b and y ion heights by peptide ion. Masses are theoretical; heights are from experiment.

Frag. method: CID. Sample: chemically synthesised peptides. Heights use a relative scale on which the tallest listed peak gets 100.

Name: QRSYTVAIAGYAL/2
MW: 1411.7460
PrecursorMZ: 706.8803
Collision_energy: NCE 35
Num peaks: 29
203.139 3 y2
285.167 3 b2
366.202 6 y3
368.193 1 b6++
372.199 1 b3
403.711 4 b7++
423.224 8 y4
460.253 11 b8++
494.261 37 y5
495.772 17 b9++
524.283 34 b10++
535.262 9 b4
605.814 67 b11++
607.345 23 y6
636.310 8 b5
641.333 90 b12++
642.851 10 y12++
678.382 62 y7
735.378 24 b6
777.451 5 y8
806.416 23 b7
878.498 7 y9
919.500 100 b8
990.537 50 b9
1041.562 1 y10
1047.558 31 b10
1128.594 3 y11
1210.621 12 b11
1281.659 3 b12

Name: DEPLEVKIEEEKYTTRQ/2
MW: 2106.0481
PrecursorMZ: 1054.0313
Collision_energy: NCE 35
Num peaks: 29
342.130 1 b3
404.225 2 y3
455.214 2 b4
505.273 9 y4
584.256 7 b5
668.336 19 y5
683.325 8 b6
712.873 6 y11++
762.407 15 y12++
796.431 21 y6
811.420 1 b7
826.928 7 y13++
883.470 2 y14++
924.504 18 b8
925.474 22 y7
931.997 100 y15++
980.997 34 b16++
996.518 66 y16++
1182.589 6 b10
1183.559 41 y9
1296.643 47 y10
1311.631 5 b11
1424.738 38 y11
1439.726 7 b12
1523.806 17 y12
1602.790 4 b13
1652.849 4 y13
1703.837 1 b14
1765.933 1 y14

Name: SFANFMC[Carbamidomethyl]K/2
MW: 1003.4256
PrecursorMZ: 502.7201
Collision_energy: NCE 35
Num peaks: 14
147.113 1 y1
235.108 28 b2
306.145 9 b3
307.143 11 y2
385.670 4 y6++
420.188 6 b4
438.184 15 y3
459.204 9 y7++
567.256 6 b5
585.252 13 y4
698.297 4 b6
699.295 28 y5
770.332 100 y6
858.327 5 b7

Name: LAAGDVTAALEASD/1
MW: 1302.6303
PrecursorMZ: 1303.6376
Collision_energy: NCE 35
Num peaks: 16
428.214 4 b5
527.282 6 b6
534.241 2 y5
605.278 3 y6
628.330 11 b7
676.315 9 y7
699.367 28 b8
770.404 40 b9
777.362 15 y8
876.431 4 y9
883.488 41 b10
1012.531 90 b11
1048.479 2 y11
1083.568 100 b12
1119.516 8 y12
1170.600 80 b13

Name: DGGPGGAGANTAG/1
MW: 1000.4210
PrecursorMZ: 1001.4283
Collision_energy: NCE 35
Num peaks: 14
441.173 3 b6
490.226 3 y6
512.210 9 b7
561.263 5 y7
569.231 4 b8
618.284 5 y8
640.269 19 b9
675.306 3 y9
754.311 21 b10
772.358 58 y10
829.380 52 y11
855.359 54 b11
886.401 11 y12
926.396 100 b12

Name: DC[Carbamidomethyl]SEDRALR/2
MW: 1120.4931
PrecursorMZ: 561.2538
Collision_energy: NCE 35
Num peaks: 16
175.119 4 y1
258.174 10 y4++
276.065 5 b2
288.203 1 y2
315.688 5 y5++
359.240 4 y3
423.725 5 y7++
474.198 2 b8++
492.139 2 b4
503.740 100 y8++
515.341 10 y4
607.166 2 b5
763.268 1 b6
834.305 1 b7
846.443 4 y7
947.389 8 b8